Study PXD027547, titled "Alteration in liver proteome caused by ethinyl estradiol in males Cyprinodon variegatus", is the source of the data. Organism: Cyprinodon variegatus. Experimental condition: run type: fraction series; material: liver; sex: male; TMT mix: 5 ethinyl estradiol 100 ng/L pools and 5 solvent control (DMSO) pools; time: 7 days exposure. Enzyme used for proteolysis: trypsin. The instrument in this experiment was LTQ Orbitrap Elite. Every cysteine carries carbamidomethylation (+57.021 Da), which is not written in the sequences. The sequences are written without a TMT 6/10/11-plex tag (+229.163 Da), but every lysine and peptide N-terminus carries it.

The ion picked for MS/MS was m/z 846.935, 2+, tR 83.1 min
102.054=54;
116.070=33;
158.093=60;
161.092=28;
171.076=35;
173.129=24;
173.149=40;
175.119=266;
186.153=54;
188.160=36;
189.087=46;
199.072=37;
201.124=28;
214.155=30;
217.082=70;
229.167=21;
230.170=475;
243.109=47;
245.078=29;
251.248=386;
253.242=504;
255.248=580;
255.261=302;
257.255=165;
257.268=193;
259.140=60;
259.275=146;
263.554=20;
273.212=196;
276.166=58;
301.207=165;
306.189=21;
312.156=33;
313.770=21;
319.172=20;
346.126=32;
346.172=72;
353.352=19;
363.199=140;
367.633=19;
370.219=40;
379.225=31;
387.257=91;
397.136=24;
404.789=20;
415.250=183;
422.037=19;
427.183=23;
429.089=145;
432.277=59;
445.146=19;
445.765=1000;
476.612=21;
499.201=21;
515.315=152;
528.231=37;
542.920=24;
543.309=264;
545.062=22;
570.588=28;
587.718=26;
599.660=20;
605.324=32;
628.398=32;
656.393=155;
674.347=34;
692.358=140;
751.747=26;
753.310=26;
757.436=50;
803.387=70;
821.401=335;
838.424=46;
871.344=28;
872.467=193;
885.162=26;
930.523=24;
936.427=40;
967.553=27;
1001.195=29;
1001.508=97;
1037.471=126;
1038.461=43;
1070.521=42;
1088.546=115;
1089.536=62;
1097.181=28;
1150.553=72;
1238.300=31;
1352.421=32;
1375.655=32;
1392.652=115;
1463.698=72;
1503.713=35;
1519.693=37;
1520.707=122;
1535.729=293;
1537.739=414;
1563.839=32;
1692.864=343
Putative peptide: ANQLTDESLESTR
How sure: very high
Calculated monoisotopic mass: 1691.8529 Da
Protein: Synaptosomal-associated protein (A0A3Q2E8I1)
Order not fixed by the main ion series: L9-E10
Peaks accounted for: 102.054: Imm-E | 158.093: y1-NH3 | 175.119: y1 | 230.170: tag ion | 259.140: y2-NH3 | 273.212: a1 | 276.166: y2 | 301.207: b1 | 346.126: internal TDE | 346.172: y3-NH3 | 363.199: y3 | 387.257: a2 | 415.250: b2 | 515.315: a3 | 543.309: b3 | 605.324: y5 | 628.398: a4 | 656.393: b4 | 674.347: y6-H2O | 692.358: y6 | 757.436: b5 | 803.387: y7-H2O | 821.401: y7 | 838.424: parent-NH3(2+) | 872.467: b6 | 936.427: y8 | 1001.508: b7 | 1037.471: y9 | 1088.546: b8 | 1150.553: y10 | 1392.652: y12 | 1692.864: parent